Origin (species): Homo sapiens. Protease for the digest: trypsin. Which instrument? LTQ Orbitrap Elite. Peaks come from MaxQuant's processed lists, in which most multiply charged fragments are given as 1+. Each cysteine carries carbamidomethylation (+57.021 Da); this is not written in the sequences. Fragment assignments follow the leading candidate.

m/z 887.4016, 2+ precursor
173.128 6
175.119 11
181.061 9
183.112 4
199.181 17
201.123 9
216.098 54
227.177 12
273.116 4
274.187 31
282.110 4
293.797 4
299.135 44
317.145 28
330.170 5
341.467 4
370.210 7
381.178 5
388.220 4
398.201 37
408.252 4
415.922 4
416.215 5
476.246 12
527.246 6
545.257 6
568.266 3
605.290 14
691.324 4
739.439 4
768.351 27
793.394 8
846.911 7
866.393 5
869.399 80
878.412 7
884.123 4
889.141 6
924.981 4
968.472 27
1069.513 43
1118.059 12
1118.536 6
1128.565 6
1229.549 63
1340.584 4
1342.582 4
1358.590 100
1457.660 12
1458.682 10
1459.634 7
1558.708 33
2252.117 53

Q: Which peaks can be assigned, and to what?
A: 175.119 = y1 +R, 274.187 = y2 +V, 476.246 = y4 +SD, 605.290 = y5 +E, 768.351 = y6 +Y, 869.399 = y7 +T, 968.472 = y8 +V, 1069.513 = y9 +T, 1229.549 = y10 +C, 1358.590 = y11 +E, 1457.660 = y12 +V, 1558.708 = y13 +T, 216.098 = b2 +SQ, 317.145 = b3 +T, 416.215 = b4 +V, 545.257 = b5 +E, 1340.584 = y11-H2O, 299.135 = b3-H2O, 398.201 = b4-H2O, 527.246 = b5-H2O, 388.220 = a4, 173.128 = int(TV-CO), 183.112 = int(TV-H2O), 201.123 = int(TV)

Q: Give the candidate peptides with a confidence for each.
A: SQTVECTVTYESDVR, confident

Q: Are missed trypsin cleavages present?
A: It has none.

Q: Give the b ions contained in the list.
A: b2, b3, b4 and b5.